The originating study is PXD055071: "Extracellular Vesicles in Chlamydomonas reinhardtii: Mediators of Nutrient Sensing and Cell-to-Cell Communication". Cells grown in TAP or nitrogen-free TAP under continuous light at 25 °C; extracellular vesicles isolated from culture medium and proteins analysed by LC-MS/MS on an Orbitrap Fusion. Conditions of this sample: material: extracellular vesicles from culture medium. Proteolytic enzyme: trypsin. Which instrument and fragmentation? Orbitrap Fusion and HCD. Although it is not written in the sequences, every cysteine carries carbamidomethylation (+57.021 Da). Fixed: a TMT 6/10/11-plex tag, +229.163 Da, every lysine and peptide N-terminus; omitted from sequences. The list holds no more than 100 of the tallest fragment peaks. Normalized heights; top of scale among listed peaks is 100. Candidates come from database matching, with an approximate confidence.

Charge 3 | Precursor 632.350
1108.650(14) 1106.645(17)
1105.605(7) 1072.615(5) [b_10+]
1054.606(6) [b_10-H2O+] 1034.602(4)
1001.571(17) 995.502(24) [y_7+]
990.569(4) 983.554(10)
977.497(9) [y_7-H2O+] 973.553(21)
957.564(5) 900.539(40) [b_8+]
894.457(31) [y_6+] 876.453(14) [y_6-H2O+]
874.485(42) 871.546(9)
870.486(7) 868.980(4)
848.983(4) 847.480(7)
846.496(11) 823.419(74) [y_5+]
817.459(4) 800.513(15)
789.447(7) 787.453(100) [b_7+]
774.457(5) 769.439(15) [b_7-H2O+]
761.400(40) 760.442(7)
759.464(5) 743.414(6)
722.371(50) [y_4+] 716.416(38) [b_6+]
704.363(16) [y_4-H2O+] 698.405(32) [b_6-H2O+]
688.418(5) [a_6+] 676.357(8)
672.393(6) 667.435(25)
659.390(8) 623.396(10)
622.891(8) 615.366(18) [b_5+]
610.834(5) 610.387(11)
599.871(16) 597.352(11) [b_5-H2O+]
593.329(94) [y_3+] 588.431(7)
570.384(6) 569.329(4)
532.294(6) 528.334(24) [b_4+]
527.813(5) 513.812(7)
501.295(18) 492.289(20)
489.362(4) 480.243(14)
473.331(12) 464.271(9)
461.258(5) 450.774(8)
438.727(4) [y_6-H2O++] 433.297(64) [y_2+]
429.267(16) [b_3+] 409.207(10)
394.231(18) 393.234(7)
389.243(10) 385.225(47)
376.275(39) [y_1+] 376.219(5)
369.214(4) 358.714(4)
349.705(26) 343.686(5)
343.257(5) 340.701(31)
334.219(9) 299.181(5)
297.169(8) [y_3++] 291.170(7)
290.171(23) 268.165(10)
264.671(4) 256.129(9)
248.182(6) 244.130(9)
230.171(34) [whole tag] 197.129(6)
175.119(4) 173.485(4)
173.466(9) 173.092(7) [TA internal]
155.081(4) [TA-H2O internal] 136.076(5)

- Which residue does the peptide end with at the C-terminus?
  Lysine, i.e. K.

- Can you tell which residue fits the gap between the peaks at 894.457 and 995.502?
  The gap equals 101.045 and corresponds to threonine (T), which has a residue mass of 101.048.

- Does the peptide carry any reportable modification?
  None to report.

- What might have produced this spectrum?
  GAAVSTALTATECGK (0.99)

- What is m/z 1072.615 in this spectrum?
  Assignment for m/z 1072.615: b_10+, i.e. the first 10 residues (GAAVSTALTA), charge 1+.

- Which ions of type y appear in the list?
  y1, y2, y3, y4, y5, y6 and y7.

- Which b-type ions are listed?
  b3, b4, b5, b6, b7, b8 and b10.